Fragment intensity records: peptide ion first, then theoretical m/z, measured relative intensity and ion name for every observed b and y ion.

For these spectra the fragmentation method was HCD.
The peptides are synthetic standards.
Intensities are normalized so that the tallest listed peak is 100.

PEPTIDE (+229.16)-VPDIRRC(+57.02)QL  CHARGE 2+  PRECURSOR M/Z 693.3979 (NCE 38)
329.239	100	b1
366.700	12	y5++
405.755	1	b5++
420.191	3	y3
423.242	40	y6++
426.291	5	b2
483.806	11	b6++
529.282	30	y8++
541.318	90	b3
563.821	3	b7++
576.292	13	y4
627.851	20	b8++
654.402	4	b4
732.393	10	y5
810.503	4	b5
845.477	43	y6
960.504	2	y7
1057.557	25	y8

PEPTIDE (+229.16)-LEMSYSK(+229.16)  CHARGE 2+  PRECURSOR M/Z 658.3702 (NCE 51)
343.254	73	b1
376.276	21	y1
463.308	17	y2
472.297	100	b2
603.337	21	b3
626.371	5	y3
690.369	11	b4
713.403	4	y4
844.444	1	y5

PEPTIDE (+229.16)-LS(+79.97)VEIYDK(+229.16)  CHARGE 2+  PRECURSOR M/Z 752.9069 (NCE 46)
343.254	50	b1
376.276	100	y1
491.303	18	y2
510.253	2	b2
654.366	20	y3
738.364	2	b4
767.450	8	y4
896.493	4	y5
995.561	2	y6